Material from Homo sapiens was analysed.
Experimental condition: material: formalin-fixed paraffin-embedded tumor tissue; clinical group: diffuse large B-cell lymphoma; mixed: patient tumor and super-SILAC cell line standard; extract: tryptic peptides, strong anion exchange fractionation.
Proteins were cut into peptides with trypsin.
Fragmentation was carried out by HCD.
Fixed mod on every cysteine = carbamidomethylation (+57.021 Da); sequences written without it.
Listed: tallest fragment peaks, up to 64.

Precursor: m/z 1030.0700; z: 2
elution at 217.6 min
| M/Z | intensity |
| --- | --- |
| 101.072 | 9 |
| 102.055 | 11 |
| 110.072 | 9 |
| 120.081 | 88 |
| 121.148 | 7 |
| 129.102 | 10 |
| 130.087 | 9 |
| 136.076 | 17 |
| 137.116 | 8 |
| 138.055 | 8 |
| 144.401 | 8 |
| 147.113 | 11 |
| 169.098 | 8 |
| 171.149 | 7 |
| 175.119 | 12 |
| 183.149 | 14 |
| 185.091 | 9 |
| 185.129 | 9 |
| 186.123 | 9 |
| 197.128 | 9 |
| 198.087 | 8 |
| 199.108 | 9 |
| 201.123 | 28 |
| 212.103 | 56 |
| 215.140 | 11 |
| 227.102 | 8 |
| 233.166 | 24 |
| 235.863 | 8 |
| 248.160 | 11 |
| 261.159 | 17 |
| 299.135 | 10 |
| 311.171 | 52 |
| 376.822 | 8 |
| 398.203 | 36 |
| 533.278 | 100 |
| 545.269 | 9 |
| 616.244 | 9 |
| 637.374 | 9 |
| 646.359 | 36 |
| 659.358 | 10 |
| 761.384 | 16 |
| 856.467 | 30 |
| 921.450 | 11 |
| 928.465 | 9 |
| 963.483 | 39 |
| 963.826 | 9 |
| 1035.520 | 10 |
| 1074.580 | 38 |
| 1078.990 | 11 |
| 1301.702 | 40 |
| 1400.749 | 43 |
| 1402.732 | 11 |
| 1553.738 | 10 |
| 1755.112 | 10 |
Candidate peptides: {"IFSPN[Deamidated]VVNLTLVDLPGMTK": "moderate, 70%", "IFSPNVVNLTLVDLPGMTK as its M+1 isotope": "very weak, 30%"}
A deamidated peptide is hard to tell from a heavier isotope of the unmodified one.
Source protein: Dynamin-1-like protein (DNM1L, O00429)
Residues: 134-152
Species: Homo sapiens
Precursor neutral mass: 2058.125 Da
Peaks accounted for for the first candidate: 147.113 y1+; 248.160 y2+; 533.278 y5+; 646.359 y6+; 761.384 y7+; 1074.580 y10+; 1301.702 y12+; 856.467 y16++; 261.159 b2+; 129.102 y1-H2O+; 130.087 y1-NH3+; 233.166 a2+; 185.091 internal SP; 197.128 internal LT-H2O; 215.140 internal LT; 120.081 imm F